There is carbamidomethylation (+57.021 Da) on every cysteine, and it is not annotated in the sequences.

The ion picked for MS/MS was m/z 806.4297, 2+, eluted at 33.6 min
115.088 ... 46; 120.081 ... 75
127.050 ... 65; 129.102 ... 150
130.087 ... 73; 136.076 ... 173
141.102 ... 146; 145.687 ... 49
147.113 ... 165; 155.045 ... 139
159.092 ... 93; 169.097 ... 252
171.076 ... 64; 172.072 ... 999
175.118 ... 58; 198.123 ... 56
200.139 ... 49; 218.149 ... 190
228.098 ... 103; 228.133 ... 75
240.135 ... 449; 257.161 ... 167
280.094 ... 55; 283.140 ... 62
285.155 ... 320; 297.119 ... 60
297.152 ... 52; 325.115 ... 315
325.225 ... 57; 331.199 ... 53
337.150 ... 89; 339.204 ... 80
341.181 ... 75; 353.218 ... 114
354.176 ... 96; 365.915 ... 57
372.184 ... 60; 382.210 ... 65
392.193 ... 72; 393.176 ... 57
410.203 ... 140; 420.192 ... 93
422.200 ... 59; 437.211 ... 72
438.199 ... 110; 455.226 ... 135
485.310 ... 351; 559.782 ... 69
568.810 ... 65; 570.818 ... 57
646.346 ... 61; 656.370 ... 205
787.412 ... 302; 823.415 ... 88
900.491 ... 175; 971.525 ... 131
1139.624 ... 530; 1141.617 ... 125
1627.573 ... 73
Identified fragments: 172.072: b(2), 1139.624: y(12), 240.135: internal PAA, 485.310: y(5), 285.155: b(3), 787.412: y(8), 169.097: internal PA, 656.370: y(7), 218.149: y(2), 900.491: y(9), 257.161: a(3), 147.113: y(1), 129.102: y(1)-H2O, 141.102: internal PA-CO, 155.045: b(2)-NH3, 455.226: b(5)-H2O, 971.525: y(10), 353.218: internal PAAI, 354.176: b(4)-H2O, 339.204: internal PAVA, 228.133: internal NL, 341.181: internal TPAA, 130.087: y(1)-NH3, 382.210: internal NPAV, 283.140: internal NPA, 372.184: b(4), 200.139: y(2)-H2O
Matches:
- GNLSTPAAIMGNPAVAK, probability 99%
Mods: none; Molecular formula: C69H118N20O22S; Monoisotopic mass: 1610.8450 Da; Precursor error: -0.1 ppm; Share of listed intensity explained: 68%; Termini: one end was not made by the enzyme

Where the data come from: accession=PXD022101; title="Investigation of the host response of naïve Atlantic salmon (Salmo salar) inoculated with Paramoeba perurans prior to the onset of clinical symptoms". Taxonomy: Salmo salar. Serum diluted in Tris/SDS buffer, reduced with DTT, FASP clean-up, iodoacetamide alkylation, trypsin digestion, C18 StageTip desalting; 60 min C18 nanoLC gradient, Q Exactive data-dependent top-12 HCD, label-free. Recorded for this sample: material: blood serum. Protease used: trypsin. Fragment spectra were generated by HCD and measured on Q Exactive.